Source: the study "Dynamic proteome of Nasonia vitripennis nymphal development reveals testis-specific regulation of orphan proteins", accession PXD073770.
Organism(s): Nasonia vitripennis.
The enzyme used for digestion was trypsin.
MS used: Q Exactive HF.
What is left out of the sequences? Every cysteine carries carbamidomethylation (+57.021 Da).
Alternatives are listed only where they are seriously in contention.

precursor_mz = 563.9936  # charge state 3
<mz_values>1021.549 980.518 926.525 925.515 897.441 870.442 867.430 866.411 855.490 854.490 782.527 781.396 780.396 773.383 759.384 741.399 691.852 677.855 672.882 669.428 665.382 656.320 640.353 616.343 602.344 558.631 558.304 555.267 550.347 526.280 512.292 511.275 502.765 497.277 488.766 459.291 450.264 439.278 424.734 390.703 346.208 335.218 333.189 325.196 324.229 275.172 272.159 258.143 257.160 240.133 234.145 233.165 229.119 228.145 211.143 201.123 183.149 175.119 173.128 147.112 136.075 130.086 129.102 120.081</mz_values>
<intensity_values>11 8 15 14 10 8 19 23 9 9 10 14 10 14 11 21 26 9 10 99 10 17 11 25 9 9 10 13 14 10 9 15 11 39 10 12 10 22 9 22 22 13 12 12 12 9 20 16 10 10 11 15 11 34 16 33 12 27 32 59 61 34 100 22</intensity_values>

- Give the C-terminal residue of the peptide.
  K, that is, lysine.

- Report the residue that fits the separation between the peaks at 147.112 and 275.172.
  The distance between the peaks is 128.060, which fits the residue mass of glutamine (Q), 128.059.

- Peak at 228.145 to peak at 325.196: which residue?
  A residue mass of 97.053, that of proline (P), matches the observed gap of 97.051.

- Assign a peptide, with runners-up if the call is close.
  RAPPKDDQLPLIAQK (prob. 99%)

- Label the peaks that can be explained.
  {"129.102": "y1-H2O", "130.086": "y1-NH3", "147.112": "y1", "228.145": "b2", "257.160": "y2-H2O", "258.143": "y2-NH3", "275.172": "y2", "324.229": "int(LPL)", "325.196": "b3", "333.189": "b6++", "335.218": "y6++", "346.208": "y3", "390.703": "b7++", "459.291": "y4", "502.765": "b9-NH3++", "511.275": "b9++", "550.347": "b5", "616.343": "b11++", "665.382": "b6", "669.428": "y6", "672.882": "b12++", "780.396": "b7", "1021.549": "b9"}

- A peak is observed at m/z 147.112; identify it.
  You are looking at y1 at m/z 147.112, which corresponds to the last residue (K), charge 1+.

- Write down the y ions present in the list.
  y1, y2, y3, y4 and y6.

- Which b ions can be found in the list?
  b2, b3, b5, b6, b7, b9, b11 and b12.